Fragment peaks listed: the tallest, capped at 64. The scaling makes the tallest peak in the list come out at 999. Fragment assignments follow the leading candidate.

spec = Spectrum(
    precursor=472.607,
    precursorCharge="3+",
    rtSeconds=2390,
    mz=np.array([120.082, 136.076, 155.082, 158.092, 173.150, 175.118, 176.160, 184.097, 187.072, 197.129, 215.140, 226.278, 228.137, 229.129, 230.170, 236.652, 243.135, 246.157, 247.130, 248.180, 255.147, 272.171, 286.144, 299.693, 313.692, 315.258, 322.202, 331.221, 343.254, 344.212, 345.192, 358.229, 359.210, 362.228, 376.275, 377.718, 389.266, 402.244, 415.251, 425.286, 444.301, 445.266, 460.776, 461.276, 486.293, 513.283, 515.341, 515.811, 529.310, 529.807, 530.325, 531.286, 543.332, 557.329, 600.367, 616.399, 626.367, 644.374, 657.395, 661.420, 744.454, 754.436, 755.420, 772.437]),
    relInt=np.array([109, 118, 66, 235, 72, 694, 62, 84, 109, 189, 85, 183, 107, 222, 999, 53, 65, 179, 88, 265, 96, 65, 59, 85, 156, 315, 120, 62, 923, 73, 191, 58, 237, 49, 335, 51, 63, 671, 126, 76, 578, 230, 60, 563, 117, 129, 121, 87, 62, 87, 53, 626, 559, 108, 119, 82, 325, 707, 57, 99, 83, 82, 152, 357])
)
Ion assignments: 175.118: y(1) +R; 246.157: y(2) +A; 402.244: y(4) +GV; 531.286: y(5) +E; 343.254: b(1) +[TMT6plex]-L; 543.332: b(3) +EA; 644.374: b(4) +T; 772.437: b(5) +Q; 158.092: y(1)-NH3; 229.129: y(2)-NH3; 626.367: b(4)-H2O; 315.258: a(1); 444.301: a(2); 515.341: a(3); 187.072: int EG; 215.140: int LE-CO; 243.135: int LE; 230.170: cleaved tag
Sequence: [TMT6plex]-LEATQLEGVAR (prob. 0.99)
Mods: a TMT 6/10/11-plex tag on the N-terminus | Molecular formula: C58[13C]4H107N16[15N]O20 | Calculated mass: 1414.7983 Da | Cleavages seen: 8 of 10 | From protein: Msx2-interacting protein (SPEN, Q96T58) | Species: Homo sapiens | Neutral mass: 1414.799 Da | Stretches of unproven order: E2-A3, G8-V9

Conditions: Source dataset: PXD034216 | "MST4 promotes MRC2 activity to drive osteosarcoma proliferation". Species: Homo sapiens. Experimental condition: strain: SaOS-2; material: osteosarcoma cells; tmt mix: MST4 overexpression and empty vector control, three replicates each. The proteins underwent trypsin digestion. Fragmentation was carried out by HCD, with Orbitrap Fusion as the instrument.